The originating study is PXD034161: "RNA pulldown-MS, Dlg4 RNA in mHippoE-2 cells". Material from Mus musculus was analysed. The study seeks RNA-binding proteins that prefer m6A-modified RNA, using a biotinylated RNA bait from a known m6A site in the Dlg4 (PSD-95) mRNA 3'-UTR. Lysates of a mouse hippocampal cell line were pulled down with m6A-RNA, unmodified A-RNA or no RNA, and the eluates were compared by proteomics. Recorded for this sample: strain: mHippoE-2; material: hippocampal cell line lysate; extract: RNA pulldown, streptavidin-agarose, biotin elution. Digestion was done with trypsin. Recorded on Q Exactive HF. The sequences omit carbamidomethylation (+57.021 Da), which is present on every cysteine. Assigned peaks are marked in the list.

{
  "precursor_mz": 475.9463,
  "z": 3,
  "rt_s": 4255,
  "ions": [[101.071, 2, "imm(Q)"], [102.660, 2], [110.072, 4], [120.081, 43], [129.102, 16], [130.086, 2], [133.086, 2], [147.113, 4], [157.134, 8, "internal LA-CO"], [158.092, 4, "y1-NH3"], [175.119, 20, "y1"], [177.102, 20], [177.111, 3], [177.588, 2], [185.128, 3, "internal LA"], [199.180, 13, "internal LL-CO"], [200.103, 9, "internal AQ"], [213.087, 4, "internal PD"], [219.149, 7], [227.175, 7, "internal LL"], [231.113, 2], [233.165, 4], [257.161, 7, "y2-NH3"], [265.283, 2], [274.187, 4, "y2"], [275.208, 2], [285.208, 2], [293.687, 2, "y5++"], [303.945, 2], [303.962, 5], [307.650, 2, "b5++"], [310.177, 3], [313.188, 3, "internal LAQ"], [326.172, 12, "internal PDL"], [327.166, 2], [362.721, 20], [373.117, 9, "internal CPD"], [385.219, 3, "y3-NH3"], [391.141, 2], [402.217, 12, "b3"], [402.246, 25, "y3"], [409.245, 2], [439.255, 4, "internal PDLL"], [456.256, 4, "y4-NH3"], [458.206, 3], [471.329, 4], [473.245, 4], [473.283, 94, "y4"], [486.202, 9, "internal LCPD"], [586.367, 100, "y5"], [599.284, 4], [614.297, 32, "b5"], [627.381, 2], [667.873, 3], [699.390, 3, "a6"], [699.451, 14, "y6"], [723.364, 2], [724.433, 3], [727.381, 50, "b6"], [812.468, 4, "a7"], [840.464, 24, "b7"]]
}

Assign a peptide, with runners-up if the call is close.
KLCPDLLLAQVR (99%)